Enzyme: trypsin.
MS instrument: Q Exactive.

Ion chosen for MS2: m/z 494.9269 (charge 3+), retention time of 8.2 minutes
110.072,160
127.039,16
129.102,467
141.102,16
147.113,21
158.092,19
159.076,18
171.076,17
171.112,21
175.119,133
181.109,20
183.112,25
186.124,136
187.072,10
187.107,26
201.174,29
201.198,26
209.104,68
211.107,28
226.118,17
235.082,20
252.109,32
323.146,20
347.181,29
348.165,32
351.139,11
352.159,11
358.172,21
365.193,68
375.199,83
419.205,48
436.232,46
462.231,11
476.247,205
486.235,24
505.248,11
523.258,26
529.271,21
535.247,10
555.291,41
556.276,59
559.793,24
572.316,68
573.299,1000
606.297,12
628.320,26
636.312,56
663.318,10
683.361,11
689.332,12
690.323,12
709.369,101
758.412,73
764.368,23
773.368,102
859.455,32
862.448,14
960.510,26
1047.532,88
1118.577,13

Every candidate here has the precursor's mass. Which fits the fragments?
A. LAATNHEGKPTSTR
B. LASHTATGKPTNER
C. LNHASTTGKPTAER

LNHASTTGKPTAER, labeled C. The b and y ions that match come to 1 for A, 1 for B and 14 for C.

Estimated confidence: 0.99
Peak annotations: 110.072: immonium H; 158.092: y1-NH3; 159.076: internal AS; 175.119: y1; 181.109: internal HA-CO; 186.124: internal GK; 209.104: internal HA; 211.107: b2-NH3; 252.109: internal NH; 323.146: internal NHA; 347.181: b3-H2O; 348.165: b3-NH3; 358.172: y3-NH3; 365.193: b3; 375.199: y3; 419.205: b4-NH3; 436.232: b4; 476.247: y4; 505.248: b5-H2O; 523.258: b5; 555.291: y5-H2O; 556.276: y5-NH3; 559.793: y11 2+; 573.299: y5; 606.297: b6-H2O; 628.320: y12 2+; 758.412: y7; 764.368: b8-H2O; 859.455: y8; 960.510: y9; 1047.532: y10; 1118.577: y11